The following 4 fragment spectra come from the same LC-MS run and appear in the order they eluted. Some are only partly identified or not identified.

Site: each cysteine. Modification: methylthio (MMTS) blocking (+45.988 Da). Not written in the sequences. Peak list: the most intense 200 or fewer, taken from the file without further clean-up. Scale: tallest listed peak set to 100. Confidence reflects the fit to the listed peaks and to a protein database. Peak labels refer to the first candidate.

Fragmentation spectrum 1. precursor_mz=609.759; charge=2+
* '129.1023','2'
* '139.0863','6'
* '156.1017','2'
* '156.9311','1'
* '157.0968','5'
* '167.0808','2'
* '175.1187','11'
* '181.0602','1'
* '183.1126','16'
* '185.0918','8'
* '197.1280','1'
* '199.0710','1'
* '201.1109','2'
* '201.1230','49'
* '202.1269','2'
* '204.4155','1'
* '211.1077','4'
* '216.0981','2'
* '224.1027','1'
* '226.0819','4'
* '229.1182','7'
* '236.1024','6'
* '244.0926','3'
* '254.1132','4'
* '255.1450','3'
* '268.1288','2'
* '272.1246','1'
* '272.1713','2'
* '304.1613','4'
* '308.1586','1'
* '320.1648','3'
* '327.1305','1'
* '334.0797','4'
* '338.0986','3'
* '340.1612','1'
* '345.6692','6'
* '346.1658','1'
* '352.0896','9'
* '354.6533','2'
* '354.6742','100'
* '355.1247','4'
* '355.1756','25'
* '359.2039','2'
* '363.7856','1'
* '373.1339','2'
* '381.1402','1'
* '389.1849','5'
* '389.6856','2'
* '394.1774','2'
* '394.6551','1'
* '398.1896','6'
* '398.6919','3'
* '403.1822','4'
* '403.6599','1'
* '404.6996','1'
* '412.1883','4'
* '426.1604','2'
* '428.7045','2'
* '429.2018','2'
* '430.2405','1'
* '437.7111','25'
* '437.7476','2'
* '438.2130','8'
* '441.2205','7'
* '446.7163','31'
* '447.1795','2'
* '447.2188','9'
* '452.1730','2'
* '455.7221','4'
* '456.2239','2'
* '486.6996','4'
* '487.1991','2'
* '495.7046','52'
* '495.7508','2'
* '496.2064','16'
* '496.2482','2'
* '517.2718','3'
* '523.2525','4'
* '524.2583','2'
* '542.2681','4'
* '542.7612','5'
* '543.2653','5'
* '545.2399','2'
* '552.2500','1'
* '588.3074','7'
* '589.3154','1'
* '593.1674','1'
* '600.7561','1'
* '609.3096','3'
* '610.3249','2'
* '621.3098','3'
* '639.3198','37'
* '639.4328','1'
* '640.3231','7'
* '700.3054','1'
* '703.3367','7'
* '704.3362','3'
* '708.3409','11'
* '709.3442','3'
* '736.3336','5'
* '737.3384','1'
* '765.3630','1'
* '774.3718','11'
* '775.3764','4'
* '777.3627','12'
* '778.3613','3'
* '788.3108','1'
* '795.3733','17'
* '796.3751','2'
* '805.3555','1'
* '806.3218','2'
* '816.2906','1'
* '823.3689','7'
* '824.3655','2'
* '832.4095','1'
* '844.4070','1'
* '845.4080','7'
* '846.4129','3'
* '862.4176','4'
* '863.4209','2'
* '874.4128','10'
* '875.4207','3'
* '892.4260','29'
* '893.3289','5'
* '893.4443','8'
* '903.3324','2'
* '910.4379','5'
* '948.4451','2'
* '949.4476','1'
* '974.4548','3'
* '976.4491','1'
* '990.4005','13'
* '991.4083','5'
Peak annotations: y1 +R at 175.1187 | y2 +E at 304.1613 | y3 +H at 441.2205 | y4 +T at 542.2681 | y5 +P at 639.3198 | y5++ at 320.1648 | y6 +S(ph) at 806.3218 | y6++ at 403.6599 | y7++ +S at 447.1795 | y8 +P at 990.4005 | y8++ at 495.7046 | y9++ +V at 545.2399 | b2 +EV at 229.1182 | y4-H2O at 524.2583 | y5-H2O at 621.3098 | y6-H3PO4 at 708.3409 | y6-H2O at 788.3108 | y6-H3PO4++ at 354.6742 | y6-H2O++ at 394.6551 | y7-H3PO4 at 795.3733 | y7-H3PO4++ at 398.1896 | y8-H3PO4 at 892.4260 | y8-H3PO4++ at 446.7163 | y8-H2O++ at 486.6996 | b2-H2O at 211.1077 | b3-H2O at 308.1586 | a2 at 201.1230 | p-H2O++ at 600.7561 | internal PS-CO at 157.0968 | internal PS-H2O at 167.0808 | internal PS at 185.0918 | internal VP at 197.1280 | internal PSS(ph)-H2O at 334.0797 | internal PSS(ph) at 352.0896 | a2 M+1 at 202.1269 | y6-H3PO4++ M+1 at 355.1756 | y7-H3PO4++ M+1 at 398.6919 | y8-H3PO4++ M+1 at 447.2188 | y8-H2O++ M+1 at 487.1991 | y8++ M+1 at 496.2064 | y5 M+1 at 640.3231 | y6-H3PO4 M+1 at 709.3442 | y7-H3PO4 M+1 at 796.3751 | y8 M+1 at 991.4083
Proposed peptides: {"EVPSS(ph)PTHER": "confident"}
Bond coverage: 9 of 9; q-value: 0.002; Order not fixed by the main ion series: none

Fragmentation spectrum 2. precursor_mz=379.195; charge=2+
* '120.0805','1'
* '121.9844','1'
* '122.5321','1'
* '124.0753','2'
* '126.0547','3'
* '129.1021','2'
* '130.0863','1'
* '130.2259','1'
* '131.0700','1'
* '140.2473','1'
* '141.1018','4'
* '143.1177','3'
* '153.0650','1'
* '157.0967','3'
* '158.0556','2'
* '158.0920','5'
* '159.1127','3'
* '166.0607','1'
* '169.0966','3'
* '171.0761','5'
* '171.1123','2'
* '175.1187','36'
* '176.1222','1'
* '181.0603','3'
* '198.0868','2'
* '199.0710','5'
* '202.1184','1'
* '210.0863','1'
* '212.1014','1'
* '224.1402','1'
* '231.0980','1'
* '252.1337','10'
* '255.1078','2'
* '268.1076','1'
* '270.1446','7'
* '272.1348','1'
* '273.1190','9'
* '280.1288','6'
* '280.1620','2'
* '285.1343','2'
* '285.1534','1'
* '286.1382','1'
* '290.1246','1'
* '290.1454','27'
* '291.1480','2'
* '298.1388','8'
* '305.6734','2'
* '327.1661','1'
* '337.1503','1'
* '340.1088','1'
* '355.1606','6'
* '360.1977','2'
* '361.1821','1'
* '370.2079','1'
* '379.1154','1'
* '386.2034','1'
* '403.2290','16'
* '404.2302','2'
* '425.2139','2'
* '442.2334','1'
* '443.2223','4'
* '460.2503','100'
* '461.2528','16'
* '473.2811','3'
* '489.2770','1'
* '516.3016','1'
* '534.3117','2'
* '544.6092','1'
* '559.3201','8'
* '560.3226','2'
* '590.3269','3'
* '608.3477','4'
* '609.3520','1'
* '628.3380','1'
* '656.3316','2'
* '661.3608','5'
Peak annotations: y1 +R at 175.1187 | y2 +D at 290.1454 | y3 +L at 403.2290 | y4 +G at 460.2503 | y5 +V at 559.3201 | y5++ at 280.1620 | y6 +S(-h2o) at 628.3380 | b2 +ES(-h2o) at 199.0710 | b3 +V at 298.1388 | b4 +G at 355.1606 | y1-NH3 at 158.0920 | y2-H2O at 272.1348 | y2-NH3 at 273.1190 | y3-NH3 at 386.2034 | y4-NH3 at 443.2223 | b2-H2O at 181.0603 | b3-H2O at 280.1288 | b4-H2O at 337.1503 | a2 at 171.0761 | a3 at 270.1446 | a4 at 327.1661 | internal VG-CO at 129.1021 | internal S(-h2o)V-CO at 141.1018 | internal GL-CO at 143.1177 | internal VG at 157.0967 | internal S(-h2o)V at 169.0966 | internal GL at 171.1123 | internal GLD at 286.1382 | y1 M+1 at 176.1222 | y2 M+1 at 291.1480 | y3 M+1 at 404.2302 | y4 M+1 at 461.2528 | y5 M+1 at 560.3226
Proposed peptides: {"ES(-h2o)VGLDR": "leaning", "E(-h2o)SVGLDR": "doubtful"}
Too few site-determining ions to place the modification firmly.

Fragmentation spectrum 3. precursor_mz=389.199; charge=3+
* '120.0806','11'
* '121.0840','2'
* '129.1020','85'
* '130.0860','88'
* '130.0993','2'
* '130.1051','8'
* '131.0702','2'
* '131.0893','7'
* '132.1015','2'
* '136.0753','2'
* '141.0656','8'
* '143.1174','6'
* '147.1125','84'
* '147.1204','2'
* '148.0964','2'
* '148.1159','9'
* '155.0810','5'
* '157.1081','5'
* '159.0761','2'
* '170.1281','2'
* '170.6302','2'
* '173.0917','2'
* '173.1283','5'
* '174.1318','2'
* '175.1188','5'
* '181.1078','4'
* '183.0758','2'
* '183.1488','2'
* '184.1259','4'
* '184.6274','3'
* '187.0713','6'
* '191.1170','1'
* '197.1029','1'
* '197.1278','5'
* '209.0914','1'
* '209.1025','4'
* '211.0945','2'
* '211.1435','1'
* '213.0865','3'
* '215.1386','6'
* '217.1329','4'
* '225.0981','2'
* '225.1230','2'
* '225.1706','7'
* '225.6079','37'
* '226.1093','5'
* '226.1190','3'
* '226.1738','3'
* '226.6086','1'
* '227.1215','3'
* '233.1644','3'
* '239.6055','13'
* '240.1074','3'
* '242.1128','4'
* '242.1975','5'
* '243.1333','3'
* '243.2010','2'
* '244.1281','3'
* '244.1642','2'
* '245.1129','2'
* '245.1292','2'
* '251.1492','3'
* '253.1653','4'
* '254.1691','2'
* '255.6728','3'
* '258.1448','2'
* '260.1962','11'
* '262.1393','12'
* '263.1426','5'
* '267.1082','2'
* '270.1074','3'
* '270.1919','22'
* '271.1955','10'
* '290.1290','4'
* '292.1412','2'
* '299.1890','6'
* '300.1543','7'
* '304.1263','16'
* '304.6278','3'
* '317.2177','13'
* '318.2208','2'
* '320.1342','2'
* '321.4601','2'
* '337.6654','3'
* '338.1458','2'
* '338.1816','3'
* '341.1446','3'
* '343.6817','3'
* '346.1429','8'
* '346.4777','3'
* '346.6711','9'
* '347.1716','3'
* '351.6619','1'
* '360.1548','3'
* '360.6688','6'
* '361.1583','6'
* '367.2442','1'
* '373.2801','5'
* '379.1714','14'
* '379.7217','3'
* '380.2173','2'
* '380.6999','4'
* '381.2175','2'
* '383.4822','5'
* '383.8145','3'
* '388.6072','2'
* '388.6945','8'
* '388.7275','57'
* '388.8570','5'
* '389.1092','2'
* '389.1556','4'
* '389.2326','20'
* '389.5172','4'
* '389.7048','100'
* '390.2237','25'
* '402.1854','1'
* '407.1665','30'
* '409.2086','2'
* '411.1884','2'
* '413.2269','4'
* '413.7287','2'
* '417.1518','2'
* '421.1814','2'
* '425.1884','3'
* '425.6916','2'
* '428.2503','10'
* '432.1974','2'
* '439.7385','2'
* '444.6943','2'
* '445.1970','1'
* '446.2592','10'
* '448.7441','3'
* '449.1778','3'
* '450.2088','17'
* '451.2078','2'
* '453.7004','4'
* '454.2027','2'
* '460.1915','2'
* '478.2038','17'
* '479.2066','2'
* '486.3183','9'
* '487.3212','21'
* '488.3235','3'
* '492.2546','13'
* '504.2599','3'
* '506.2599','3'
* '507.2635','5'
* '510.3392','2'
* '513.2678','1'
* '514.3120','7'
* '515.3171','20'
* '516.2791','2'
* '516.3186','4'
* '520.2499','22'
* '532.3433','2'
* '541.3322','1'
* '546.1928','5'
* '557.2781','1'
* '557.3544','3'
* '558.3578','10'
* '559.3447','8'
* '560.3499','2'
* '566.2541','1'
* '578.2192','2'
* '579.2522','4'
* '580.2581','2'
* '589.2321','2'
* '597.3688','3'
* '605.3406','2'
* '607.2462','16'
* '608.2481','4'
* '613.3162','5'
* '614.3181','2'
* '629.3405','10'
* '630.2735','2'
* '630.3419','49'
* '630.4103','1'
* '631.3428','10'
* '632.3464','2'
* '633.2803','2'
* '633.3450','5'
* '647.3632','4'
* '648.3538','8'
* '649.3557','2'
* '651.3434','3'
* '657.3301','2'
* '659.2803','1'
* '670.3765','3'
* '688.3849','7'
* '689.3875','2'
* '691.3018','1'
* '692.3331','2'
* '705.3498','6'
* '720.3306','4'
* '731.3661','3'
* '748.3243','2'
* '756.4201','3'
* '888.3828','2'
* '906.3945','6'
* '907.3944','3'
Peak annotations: y1 +K at 147.1125 | y2 +L at 260.1962 | y3 +G at 317.2177 | y4 +E at 446.2592 | y5 +L at 559.3447 | y6 +E at 688.3849 | y7++ +H at 413.2269 | y8++ +A at 448.7441 | y9++ +E(-h2o) at 504.2599 | b2 +GT at 159.0761 | b3 +E(-h2o) at 270.1074 | b4 +A at 341.1446 | b5 +H at 478.2038 | b5++ at 239.6055 | b6 +E at 607.2462 | b6++ at 304.1263 | b7 +L at 720.3306 | b7++ at 360.6688 | b8++ +E at 425.1884 | b9 +G at 906.3945 | b9++ at 453.7004 | y1-H2O at 129.1020 | y1-NH3 at 130.0860 | y4-H2O at 428.2503 | y5-H2O at 541.3322 | y6-H2O at 670.3765 | y8-H2O++ at 439.7385 | b2-H2O at 141.0656 | b5-H2O at 460.1915 | b6-H2O at 589.2321 | b7-H2O++ at 351.6619 | b9-H2O at 888.3828 | b9-H2O++ at 444.6943 | a3 at 242.1128 | a5 at 450.2088 | a6 at 579.2522 | a7 at 692.3331 | internal LEG at 300.1543 | internal E(-h2o)AH at 320.1342 | internal AHE at 338.1458 | internal TE(-h2o)AH at 421.1814 | internal E(-h2o)AHE at 449.1778 | y1-H2O M+1 at 130.1051 | y1 M+1 at 148.1159 | b5++ M+1 at 240.1074 | b6++ M+1 at 304.6278 | y3 M+1 at 318.2208 | y7++ M+1 at 413.7287 | b8++ M+1 at 425.6916 | b9-H2O++ M+1 at 445.1970 | a5 M+1 at 451.2078 | b9++ M+1 at 454.2027 | b5 M+1 at 479.2066 | y5 M+1 at 560.3499 | a6 M+1 at 580.2581 | b6 M+1 at 608.2481 | y6 M+1 at 689.3875 | b9 M+1 at 907.3944
Proposed peptides: {"GTE(-h2o)AHELEGLK": "tentative", "GT(-h2o)EAHELEGLK": "doubtful"}
Too few site-determining ions to place the modification firmly.

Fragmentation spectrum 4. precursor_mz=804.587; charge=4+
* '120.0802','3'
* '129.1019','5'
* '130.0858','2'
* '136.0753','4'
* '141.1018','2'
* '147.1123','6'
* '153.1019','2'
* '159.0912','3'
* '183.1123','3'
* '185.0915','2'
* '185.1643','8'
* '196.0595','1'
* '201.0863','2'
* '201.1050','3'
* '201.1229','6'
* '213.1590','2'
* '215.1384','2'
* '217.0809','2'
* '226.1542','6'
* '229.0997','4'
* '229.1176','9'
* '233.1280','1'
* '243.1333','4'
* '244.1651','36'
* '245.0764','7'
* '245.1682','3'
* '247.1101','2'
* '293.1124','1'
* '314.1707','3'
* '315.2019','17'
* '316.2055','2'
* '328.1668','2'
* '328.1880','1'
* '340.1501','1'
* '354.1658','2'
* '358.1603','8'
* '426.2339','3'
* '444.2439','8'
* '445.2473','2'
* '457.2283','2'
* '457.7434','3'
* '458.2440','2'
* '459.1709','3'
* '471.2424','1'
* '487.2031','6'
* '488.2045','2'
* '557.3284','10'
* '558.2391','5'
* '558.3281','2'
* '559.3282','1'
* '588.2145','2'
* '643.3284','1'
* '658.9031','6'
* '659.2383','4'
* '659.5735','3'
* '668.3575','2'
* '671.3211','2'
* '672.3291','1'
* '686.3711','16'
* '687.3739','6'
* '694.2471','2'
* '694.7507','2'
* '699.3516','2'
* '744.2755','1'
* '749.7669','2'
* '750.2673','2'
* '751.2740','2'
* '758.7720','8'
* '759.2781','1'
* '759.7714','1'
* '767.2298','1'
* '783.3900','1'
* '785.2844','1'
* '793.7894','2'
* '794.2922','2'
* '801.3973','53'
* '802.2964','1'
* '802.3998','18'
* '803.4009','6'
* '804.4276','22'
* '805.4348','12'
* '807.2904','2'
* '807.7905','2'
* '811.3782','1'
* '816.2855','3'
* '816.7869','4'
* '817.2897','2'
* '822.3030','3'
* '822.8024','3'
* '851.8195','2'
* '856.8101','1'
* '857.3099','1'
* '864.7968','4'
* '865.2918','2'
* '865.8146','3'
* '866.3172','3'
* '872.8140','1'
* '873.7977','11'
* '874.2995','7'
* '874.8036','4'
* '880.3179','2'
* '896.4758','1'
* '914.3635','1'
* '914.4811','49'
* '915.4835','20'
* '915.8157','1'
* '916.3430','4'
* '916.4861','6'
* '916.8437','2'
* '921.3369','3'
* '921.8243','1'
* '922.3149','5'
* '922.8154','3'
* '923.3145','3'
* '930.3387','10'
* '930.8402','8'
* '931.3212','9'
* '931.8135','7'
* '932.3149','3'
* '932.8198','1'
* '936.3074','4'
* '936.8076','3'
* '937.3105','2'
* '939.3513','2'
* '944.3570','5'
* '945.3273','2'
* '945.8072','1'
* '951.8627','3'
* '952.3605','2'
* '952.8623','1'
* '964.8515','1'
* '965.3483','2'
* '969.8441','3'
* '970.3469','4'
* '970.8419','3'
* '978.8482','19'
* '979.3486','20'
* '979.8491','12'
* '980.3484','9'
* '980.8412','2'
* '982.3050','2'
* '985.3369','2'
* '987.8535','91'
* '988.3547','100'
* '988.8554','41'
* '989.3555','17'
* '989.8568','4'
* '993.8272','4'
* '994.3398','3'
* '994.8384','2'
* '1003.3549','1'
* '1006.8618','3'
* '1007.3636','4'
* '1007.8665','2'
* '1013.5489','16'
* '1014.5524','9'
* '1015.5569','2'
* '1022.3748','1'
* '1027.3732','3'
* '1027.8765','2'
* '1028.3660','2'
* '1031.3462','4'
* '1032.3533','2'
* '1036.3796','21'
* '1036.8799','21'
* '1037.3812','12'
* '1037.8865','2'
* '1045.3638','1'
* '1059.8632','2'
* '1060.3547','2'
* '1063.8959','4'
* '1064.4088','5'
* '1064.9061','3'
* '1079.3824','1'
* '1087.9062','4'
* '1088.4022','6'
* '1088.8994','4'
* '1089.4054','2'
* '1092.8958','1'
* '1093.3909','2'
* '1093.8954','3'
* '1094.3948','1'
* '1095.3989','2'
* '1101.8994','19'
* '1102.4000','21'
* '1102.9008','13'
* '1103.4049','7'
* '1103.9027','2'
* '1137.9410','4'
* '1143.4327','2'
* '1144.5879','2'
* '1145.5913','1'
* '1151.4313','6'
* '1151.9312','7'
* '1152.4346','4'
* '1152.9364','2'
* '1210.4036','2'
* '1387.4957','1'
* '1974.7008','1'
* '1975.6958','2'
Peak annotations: y1 +K at 147.1123 | y2 +P at 244.1651 | y3 +A at 315.2019 | y4 +E at 444.2439 | y5 +L at 557.3284 | y6 +E at 686.3711 | y7 +D at 801.3973 | y8 +I at 914.4811 | y8++ at 457.7434 | y9 +V at 1013.5489 | y10 +M at 1144.5879 | b2 +LD at 229.1176 | b4 +DD at 459.1709 | b5 +E at 588.2145 | b6 +Y at 751.2740 | b8 +E(ca)L at 1031.3462 | b18 at 1974.7008 | y1-H2O at 129.1019 | y1-NH3 at 130.0858 | y2-H2O at 226.1542 | y4-H2O at 426.2339 | y6-H2O at 668.3575 | y7-H2O at 783.3900 | y8-H2O at 896.4758 | a2 at 201.1229 | a8 at 1003.3549 | internal LEA at 314.1707 | internal PMV at 328.1668 | internal VID at 328.1880 | internal IDE-H2O at 340.1501 | internal IDE at 358.1603 | internal VIDE at 457.2283 | internal IDEL at 471.2424 | internal DELE at 487.2031 | imm(Y) at 136.0753 | y2 M+1 at 245.1682 | y3 M+1 at 316.2055 | y4 M+1 at 445.2473 | y8++ M+1 at 458.2440 | internal DELE M+1 at 488.2045 | y5 M+1 at 558.3281 | y6 M+1 at 687.3739 | y7 M+1 at 802.3998 | y7 M+2 at 803.4009 | y8 M+1 at 915.4835 | y8 M+2 at 916.4861 | y9 M+1 at 1014.5524 | y9 M+2 at 1015.5569 | b8 M+1 at 1032.3533 | y10 M+1 at 1145.5913 | b18 M+1 at 1975.6958
Proposed peptides: {"LDDDEYELPGSNEAGSEDPMVIDELEAPK with a calcium ion in place of two protons (+37.947 Da); the site is not settled": "fairly confident"}

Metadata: The biological source of the sample is Marchantia polymorpha. The protease here was trypsin. Spectra were recorded on Orbitrap Exploris 480 using HCD fragmentation.